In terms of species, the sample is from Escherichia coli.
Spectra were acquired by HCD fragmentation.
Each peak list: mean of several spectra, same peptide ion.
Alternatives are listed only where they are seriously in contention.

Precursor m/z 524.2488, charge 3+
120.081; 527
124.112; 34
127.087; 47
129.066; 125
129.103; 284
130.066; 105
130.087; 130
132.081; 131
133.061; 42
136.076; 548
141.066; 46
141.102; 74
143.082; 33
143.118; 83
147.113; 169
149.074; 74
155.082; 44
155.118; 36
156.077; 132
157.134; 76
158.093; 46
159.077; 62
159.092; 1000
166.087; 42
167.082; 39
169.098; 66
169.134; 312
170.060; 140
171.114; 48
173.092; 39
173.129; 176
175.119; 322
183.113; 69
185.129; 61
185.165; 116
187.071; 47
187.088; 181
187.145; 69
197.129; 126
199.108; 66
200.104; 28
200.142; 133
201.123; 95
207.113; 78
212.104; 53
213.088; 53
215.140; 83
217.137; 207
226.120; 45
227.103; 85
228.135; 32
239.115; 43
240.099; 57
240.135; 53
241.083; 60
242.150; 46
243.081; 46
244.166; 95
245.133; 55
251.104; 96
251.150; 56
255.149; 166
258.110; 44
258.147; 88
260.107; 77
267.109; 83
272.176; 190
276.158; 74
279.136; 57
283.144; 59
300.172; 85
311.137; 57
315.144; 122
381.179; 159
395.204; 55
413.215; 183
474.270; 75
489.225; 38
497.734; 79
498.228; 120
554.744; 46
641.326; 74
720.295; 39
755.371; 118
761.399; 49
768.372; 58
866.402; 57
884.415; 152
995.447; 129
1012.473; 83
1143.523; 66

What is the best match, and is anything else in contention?
GAWLMQENDLHEK - very high

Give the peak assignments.
b2 129.066, y1-18 129.103, y2-17(2+) 130.066, y1-17 130.087, y1 147.113, immonium W 159.092, y3(2+) 207.113, y2-18 258.147, y2 276.158, b3 315.144, y3-18 395.204, y3 413.215, y8-18(2+) 497.734, y8-17(2+) 498.228, y5 641.326, y6 755.371, y7-18 866.402, y7 884.415, y8-17 995.447, y8 1012.473, y9 1143.523